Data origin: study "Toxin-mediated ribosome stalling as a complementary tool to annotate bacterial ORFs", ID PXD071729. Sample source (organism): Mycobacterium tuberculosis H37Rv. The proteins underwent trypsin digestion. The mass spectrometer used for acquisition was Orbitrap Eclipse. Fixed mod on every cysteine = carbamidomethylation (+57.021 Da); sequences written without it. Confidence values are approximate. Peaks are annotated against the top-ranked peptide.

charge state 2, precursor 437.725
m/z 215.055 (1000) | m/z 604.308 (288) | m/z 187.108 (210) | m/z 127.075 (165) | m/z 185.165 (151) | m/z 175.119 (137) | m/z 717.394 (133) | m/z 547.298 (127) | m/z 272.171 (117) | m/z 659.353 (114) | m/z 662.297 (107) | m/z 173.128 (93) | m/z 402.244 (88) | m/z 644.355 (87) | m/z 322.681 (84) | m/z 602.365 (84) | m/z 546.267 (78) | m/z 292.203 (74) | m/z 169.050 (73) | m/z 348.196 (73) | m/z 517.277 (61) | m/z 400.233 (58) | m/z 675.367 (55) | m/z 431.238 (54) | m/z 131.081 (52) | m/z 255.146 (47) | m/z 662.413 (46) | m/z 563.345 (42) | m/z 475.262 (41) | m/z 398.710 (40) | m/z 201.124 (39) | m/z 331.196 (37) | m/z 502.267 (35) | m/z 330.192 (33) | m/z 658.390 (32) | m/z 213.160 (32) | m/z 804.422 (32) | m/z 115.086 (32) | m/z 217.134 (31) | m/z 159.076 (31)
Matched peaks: 175.119 y(1) +R, 272.171 y(2) +P, 400.233 y(3) +Q, 547.298 y(4) +F, 644.355 y(5) +P, 322.681 y(5)(2+), 255.146 y(2)-NH3
Top hit: [Acetyl]-TSPFQPR 0.99
Modifications: acetylation on the N-terminus | Elemental formula: C39H59N11O12 | Backbone bonds with an ion: 5 of 6 | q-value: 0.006 | Source protein: Probable transmembrane protein (Rv1234, O50451) | Residues: 2-8 | Order not fixed by the main ion series: T1-S2
Further peaks fit a co-eluting peptide: ASLSDQVR, 2+, precursor 438.23. Ions: 159.076 b(2), 402.244 y(3), 517.277 y(4), 604.308 y(5), 717.394 y(6), 804.422 y(7)